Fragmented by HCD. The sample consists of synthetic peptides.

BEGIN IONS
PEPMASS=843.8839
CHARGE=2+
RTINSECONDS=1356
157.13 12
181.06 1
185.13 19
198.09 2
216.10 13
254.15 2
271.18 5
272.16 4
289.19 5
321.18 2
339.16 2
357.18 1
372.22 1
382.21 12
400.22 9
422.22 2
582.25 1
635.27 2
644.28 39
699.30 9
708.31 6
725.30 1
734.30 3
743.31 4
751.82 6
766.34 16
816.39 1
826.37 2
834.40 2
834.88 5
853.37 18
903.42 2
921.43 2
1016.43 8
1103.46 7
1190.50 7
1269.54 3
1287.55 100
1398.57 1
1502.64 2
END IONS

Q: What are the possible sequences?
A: ALSQPSSYSPSC[Carbamidomethyl]TSSK
Assignment confidence: 99%
Not ruled out: -

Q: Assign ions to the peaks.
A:
157.13,a2
185.13,b2
198.09,internal SQ-H2O
216.10,internal SQ
254.15,b3-H2O
272.16,b3
321.18,y3
372.22,a4
382.21,b4-H2O
400.22,b4
422.22,y4
582.25,y5
635.27,y12-H2O++
644.28,y12++
699.30,y13-H2O++
708.31,y13++
743.31,y14-NH3++
751.82,y14++
766.34,y7
816.39,b8-H2O
834.40,b8
834.88,p-H2O++
853.37,y8
903.42,b9-H2O
921.43,b9
1016.43,y9
1103.46,y10
1190.50,y11
1269.54,y12-H2O
1287.55,y12
1398.57,y13-NH3
1502.64,y14

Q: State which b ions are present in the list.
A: b2, b3, b4, b8 and b9.